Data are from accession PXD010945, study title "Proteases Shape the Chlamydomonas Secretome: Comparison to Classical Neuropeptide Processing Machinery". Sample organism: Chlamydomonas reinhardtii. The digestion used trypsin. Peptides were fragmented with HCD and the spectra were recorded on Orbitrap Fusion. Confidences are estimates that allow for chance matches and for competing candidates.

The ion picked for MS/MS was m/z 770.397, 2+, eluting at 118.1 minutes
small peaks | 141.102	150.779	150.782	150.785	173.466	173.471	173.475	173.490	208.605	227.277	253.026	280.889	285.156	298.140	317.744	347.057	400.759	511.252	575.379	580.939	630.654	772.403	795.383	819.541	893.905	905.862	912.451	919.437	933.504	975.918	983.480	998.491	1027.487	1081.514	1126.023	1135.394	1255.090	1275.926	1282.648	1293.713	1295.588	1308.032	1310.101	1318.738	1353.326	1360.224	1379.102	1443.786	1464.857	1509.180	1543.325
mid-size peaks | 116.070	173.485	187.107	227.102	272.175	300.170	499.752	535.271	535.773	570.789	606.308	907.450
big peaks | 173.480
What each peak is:
116.070,y1
187.107,y2
300.170,b2
772.403,b6
998.491,b8
1282.648,b12
272.175,a2
Interpretation: IWFPDLPEAAAAAAP
Confidence: probable
Modified residues: none
Formula: C74H106N16O20
Matched intensity: 15%
Taxon: Chlamydomonas reinhardtii